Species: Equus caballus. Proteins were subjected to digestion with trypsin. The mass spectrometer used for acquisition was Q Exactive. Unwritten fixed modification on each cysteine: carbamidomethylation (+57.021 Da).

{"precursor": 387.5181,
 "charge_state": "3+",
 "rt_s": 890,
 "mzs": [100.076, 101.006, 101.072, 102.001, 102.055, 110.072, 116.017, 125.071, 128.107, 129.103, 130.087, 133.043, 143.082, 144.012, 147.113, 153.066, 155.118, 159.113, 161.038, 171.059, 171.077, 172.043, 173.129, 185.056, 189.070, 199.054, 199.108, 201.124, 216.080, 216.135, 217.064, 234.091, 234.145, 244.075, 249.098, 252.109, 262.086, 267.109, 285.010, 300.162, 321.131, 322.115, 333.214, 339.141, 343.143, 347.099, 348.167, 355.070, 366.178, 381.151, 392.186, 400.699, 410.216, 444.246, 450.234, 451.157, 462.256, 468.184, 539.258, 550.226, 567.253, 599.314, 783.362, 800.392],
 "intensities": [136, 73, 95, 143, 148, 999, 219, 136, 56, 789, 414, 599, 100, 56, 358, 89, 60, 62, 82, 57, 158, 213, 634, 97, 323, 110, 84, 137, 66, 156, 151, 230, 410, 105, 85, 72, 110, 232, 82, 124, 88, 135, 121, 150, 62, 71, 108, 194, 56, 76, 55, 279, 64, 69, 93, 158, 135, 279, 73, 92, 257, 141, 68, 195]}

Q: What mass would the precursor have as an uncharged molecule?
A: Taking the proton mass 1.00728 off the m/z and then multiplying by 3 gives 1159.532 Da.

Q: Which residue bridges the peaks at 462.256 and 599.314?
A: The residue matching the gap of 137.058 is histidine (H), residue mass 137.059.

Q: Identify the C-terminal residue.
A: Lysine [K].

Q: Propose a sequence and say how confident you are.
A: {"CTVSNHEVSK": "confident, 99%"}

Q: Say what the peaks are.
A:
m/z 110.072: imm H
m/z 129.103: y1-H2O
m/z 173.129: int. TV-CO
m/z 133.043: a1
m/z 130.087: y1-NH3
m/z 234.145: y2
m/z 147.113: y1
m/z 468.184: int. SNHE
m/z 400.699: y7 2+
m/z 267.109: int. HE
m/z 234.091: a2
m/z 800.392: y7
m/z 216.135: y2-H2O
m/z 339.141: int. SNH
m/z 102.055: imm E
m/z 599.314: y5
m/z 201.124: int. TV
m/z 462.256: y4
m/z 300.162: y5 2+
m/z 333.214: y3
m/z 262.086: b2
m/z 348.167: int. HEV-H2O
m/z 244.075: b2-H2O
m/z 450.234: y8 2+
m/z 321.131: int. SNH-H2O
m/z 249.098: int. HE-H2O
m/z 381.151: int. NHE
m/z 252.109: int. NH
m/z 444.246: y4-H2O
m/z 783.362: y7-NH3
m/z 343.143: b3-H2O
m/z 366.178: int. HEV
m/z 392.186: y7-NH3 2+